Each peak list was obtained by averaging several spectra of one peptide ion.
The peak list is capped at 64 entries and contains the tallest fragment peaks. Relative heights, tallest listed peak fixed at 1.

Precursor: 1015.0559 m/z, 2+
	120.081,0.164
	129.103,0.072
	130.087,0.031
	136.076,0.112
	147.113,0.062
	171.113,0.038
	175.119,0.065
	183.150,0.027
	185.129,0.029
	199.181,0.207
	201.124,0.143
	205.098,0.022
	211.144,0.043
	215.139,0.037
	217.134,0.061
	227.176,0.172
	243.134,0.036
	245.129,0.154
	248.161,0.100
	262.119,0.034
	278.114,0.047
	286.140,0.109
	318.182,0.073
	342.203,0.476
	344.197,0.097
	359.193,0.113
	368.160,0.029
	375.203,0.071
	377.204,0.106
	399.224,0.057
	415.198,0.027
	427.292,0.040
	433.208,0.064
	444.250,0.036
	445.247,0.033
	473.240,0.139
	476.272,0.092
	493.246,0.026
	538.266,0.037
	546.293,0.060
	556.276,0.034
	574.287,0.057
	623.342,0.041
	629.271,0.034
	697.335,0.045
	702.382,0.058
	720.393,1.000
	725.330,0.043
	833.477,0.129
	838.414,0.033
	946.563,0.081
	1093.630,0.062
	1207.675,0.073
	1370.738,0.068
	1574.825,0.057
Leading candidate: LLDIGFYNFLIPFVETK
How sure: high, 99%
Molecular formula: C101H149N19O25 | Intensity explained: 86% | Bond coverage: 14 of 16 | Taxon: Escherichia coli | Residues the ladder does not order: G5-F6
Peak identities:
y_1: 147.11
y_2: 248.16
y_3: 377.20
y_4: 476.27
y_5: 623.34
y_6: 720.39
y_7: 833.48
y_8: 946.56
y_9: 1093.63
y_10: 1207.68
y_11: 1370.74
y_13: 1574.83
b_2: 227.18
b_3: 342.20
y_1-H2O: 129.10
y_1-NH3: 130.09
y_3-H2O: 359.19
y_6-H2O: 702.38
a_2: 199.18
int IG: 171.11
int IP-CO: 183.15
int GF: 205.10
int IP: 211.14
int PF-CO: 217.13
int PF: 245.13
int NF: 262.12
int YN: 278.11
int DIG: 286.14
int IGF: 318.18
int PFV: 344.20
int GFY: 368.16
int NFL: 375.20
int LDIG: 399.22
int DIGF: 433.21
int PFVE: 473.24
int YNFL: 538.27
int PFVET: 574.29
imm F: 120.08
imm Y: 136.08

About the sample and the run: Taxon: Escherichia coli. Spectra were acquired by HCD fragmentation.